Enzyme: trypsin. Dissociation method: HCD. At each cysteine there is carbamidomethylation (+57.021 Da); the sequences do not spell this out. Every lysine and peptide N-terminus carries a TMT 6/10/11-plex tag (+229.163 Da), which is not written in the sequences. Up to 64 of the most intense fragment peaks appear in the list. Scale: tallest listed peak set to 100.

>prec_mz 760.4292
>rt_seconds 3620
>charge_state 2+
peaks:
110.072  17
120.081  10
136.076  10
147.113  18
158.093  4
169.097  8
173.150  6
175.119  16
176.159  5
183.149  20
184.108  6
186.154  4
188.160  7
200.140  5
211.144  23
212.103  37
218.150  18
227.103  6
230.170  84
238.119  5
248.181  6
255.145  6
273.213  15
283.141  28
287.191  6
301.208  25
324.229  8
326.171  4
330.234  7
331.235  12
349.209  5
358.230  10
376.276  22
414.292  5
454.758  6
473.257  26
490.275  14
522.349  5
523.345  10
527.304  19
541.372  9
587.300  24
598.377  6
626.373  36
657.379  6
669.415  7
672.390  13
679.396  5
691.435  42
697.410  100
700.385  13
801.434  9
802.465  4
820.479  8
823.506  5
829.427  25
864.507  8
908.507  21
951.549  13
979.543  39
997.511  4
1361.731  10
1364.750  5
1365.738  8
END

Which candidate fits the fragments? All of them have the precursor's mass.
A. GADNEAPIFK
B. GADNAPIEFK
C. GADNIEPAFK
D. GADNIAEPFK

(C)

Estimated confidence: near certain
Peak labels: F immonium (120.081), tag ion (230.170), b1 (287.191), a2 (330.234), b2 (358.230), y1 (376.276), b3 (473.257), y2 (523.345), b4 (587.300), a5 (672.390), y4 (691.435), b5 (700.385), a6 (801.434), y5-H2O (802.465), y5 (820.479), b6 (829.427), b8 (997.511)